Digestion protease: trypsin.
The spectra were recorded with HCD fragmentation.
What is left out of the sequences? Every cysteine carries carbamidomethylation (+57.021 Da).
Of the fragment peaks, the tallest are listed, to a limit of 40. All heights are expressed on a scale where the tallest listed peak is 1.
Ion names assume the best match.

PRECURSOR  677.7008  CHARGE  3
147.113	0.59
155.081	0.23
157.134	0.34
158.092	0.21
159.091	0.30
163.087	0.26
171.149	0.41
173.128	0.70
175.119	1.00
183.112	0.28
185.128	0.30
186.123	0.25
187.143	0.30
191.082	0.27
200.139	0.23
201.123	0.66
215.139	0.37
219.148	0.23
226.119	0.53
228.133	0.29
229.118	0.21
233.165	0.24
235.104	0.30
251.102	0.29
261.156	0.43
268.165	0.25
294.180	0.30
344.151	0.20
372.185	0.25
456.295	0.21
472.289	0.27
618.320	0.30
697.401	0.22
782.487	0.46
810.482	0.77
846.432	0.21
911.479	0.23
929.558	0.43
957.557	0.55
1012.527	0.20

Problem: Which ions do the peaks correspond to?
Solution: 147.113 is y1; 173.128 is a2; 183.112 is b2-H2O; 201.123 is b2; 261.156 is y2; 372.185 is y3-NH3; 456.295 is b4; 618.320 is y5; 697.401 is b7; 782.487 is a8; 810.482 is b8; 846.432 is y7; 929.558 is a9; 957.557 is b9

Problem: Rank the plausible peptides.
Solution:
* SLVRPGSLFVEDLTQQNK: very strong

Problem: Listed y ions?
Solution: y1, y2, y5 and y7.

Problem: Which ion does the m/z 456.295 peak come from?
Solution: At m/z 456.295: b4, corresponding to the first 4 residues (SLVR), charge 1+.